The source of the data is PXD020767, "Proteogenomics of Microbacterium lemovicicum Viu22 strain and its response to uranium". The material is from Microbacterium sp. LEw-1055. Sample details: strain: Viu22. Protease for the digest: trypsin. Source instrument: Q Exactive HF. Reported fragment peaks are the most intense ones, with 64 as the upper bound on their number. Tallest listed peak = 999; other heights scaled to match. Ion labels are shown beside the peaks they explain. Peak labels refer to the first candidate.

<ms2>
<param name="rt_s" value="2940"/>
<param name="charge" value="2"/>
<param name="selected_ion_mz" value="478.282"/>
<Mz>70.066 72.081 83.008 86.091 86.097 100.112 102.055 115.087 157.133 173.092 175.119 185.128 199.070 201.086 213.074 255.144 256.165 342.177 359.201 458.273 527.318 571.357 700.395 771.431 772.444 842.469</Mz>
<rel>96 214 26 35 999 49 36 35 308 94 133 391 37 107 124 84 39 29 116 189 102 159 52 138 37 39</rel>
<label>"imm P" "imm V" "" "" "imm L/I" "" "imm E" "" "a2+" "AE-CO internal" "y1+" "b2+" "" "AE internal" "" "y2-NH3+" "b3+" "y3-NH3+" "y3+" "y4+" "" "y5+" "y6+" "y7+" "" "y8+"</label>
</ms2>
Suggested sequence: LAAELVSPR (99%)
Calculated mass: 954.5498 Da
Bond coverage: 7 of 8
Measured neutral mass: 954.549 Da